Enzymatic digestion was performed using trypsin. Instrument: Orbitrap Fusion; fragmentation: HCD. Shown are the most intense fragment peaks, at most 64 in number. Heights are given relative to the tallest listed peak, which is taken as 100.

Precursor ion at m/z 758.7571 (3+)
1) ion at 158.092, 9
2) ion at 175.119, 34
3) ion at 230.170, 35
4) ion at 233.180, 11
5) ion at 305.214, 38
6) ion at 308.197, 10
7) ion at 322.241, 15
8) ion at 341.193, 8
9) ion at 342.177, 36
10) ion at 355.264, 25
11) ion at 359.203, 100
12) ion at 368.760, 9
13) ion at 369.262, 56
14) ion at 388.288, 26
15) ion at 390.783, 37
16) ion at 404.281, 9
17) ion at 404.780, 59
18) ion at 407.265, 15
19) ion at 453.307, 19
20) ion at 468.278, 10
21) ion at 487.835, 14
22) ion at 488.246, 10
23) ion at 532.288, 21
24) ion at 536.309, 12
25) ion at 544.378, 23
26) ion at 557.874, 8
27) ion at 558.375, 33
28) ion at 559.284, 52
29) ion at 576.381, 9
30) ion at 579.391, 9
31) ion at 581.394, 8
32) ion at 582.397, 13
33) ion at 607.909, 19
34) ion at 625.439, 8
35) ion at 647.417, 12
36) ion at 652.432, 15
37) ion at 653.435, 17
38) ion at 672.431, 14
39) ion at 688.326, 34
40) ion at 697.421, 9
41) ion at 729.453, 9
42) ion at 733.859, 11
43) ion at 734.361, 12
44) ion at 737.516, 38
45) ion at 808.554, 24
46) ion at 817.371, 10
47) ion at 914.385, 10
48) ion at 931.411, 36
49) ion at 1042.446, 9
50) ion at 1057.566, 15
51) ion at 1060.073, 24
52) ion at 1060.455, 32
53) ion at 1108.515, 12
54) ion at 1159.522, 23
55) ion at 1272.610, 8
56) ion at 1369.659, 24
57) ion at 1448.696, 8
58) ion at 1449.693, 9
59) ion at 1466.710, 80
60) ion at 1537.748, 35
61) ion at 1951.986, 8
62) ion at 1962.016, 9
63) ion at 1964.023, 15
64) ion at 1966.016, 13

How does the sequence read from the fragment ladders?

The precursor ion (m/z 758.7571, charge 3+) has a neutral mass of 2273.249 Da.

y series (read from the C-terminus; start 19.018, water plus a proton):
y1 175.119: +156.101 = R
y3 359.203: +184.084 = a gap (could be P + S, in either order)
y4 488.246: +129.043 = E
y5 559.284: +71.038 = A
y6 688.326: +129.042 = E
y7 817.371: +129.045 = E
y8 931.411: +114.040 = N
y9 1060.455: +129.044 = E
y10 1159.522: +99.067 = V
y11 1272.610: +113.088 = L/I
y12 1369.659: +97.049 = P
y13 1466.710: +97.051 = P
y14 1537.748: +71.038 = A
From the final y ion to the full peptide (MH+): 736.51 = K(+304.21) with the terminal +304.21

b series from the N-terminal end, starting value H+ (1.007):
b1 737.516: +736.509 = K(+304.21) with the terminal +304.21
b2 808.554: +71.038 = A

Reading, N- to C-terminus: (tmtpro)-K(tmtpro)APPLVENEEAE<gap 184.084>R (unresolved stretches are given as masses). L is written for L/I.

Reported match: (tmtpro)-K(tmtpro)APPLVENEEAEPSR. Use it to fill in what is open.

- PS: calculated 184.085, observed 184.084
Its calculated mass is 2273.251 Da, and the precursor gives 2273.249.

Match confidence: firm, 99%
Annotation: 158.092 y1-NH3 | 175.119 y1 | 305.214 tag ion | 308.197 internal-PPL | 341.193 y3-H2O | 342.177 y3-NH3 | 359.203 y3 | 369.262 b1++ | 404.780 b2++ | 407.265 internal-PPLV | 453.307 b3++ | 488.246 y4 | 536.309 internal-PPLVE | 558.375 b5++ | 559.284 y5 | 607.909 b6++ | 672.431 b7++ | 688.326 y6 | 729.453 b8++ | 733.859 y13++ | 734.361 y13++ iso1 | 737.516 b1 | 808.554 b2 | 817.371 y7 | 914.385 y8-NH3 | 931.411 y8 | 1042.446 y9-H2O | 1060.455 y9 | 1159.522 y10 | 1272.610 y11 | 1369.659 y12 | 1448.696 y13-H2O | 1449.693 y13-NH3 | 1466.710 y13 | 1537.748 y14